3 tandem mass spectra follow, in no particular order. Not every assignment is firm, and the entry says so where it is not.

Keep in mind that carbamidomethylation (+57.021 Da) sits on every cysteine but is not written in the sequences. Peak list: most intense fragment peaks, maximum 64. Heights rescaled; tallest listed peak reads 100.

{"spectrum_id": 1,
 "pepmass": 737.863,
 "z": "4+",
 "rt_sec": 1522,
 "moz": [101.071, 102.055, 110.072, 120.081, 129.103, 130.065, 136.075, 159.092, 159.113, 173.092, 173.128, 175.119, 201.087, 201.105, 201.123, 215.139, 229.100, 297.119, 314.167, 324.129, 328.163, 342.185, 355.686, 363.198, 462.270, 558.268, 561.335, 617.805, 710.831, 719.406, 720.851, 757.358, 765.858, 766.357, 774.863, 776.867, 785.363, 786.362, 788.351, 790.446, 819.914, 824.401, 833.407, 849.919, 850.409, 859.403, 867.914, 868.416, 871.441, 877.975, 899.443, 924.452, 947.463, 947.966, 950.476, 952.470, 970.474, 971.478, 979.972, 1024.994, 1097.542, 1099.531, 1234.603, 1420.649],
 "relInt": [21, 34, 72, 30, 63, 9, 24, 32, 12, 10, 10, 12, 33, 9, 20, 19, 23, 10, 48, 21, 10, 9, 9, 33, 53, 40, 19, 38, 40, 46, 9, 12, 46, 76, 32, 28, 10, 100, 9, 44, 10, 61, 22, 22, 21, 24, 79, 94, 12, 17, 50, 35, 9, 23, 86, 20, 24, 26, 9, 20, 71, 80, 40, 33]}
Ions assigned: none made
Peptide call: not identified

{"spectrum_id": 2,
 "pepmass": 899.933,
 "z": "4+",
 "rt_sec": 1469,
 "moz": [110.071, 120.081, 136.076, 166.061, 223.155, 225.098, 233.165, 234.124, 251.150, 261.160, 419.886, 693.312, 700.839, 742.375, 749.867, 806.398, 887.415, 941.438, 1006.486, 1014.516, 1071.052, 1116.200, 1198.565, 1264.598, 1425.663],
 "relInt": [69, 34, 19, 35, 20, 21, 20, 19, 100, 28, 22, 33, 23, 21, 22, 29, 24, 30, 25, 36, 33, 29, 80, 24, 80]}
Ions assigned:
110.071,imm H
120.081,imm F
223.155,a2
225.098,int HS
233.165,int IF-CO
234.124,b4-H2O 2+
251.150,b2
261.160,int IF
693.312,y7
806.398,y8
941.438,y17-H2O 2+
1006.486,b16 2+
1116.200,y29 3+
1264.598,y12
Peptide call: LHSFESHKDEIFQVQWSPHN[+0.9840]ETILASSGTDR
Confidence: tentative

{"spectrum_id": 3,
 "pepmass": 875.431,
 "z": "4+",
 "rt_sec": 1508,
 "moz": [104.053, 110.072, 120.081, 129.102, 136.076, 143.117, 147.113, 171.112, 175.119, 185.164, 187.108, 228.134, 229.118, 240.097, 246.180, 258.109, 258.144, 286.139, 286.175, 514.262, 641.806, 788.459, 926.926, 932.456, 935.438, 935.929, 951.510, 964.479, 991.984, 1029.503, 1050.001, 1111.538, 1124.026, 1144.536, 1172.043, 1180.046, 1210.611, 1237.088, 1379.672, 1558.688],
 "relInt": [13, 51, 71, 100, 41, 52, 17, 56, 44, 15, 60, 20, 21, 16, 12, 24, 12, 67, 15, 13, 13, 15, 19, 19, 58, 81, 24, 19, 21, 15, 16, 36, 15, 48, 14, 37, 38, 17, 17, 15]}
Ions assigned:
110.072,imm H
120.081,imm F
136.076,imm Y
143.117,a2
171.112,b2
175.119,y1
187.108,int VS
228.134,int QV
229.118,int ID
240.097,int EQ-H2O
258.109,int EQ
258.144,a3
286.139,b3
286.175,int VSV
926.926,y16-NH3 2+
932.456,y7
935.438,y16 2+
991.984,y17 2+
1144.536,y9
1237.088,y21 2+
1379.672,y24 2+
Peptide call: GIDVEQVSVVIN[+0.9840]FDLPVDKDGNPDNETYLHR
Confidence: tentative
Runners-up: GIDVEQVSVVINFDLPVDKDGN[+0.9840]PDNETYLHR (doubtful); GIDVEQ[+0.9840]VSVVINFDLPVDKDGNPDNETYLHR (doubtful)
These differ only in where the modification sits.

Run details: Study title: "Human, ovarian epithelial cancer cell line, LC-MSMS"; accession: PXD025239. The sample was prepared from Homo sapiens. The peptides come from proteins digested with trypsin. Fragmentation: HCD; instrument: Q Exactive.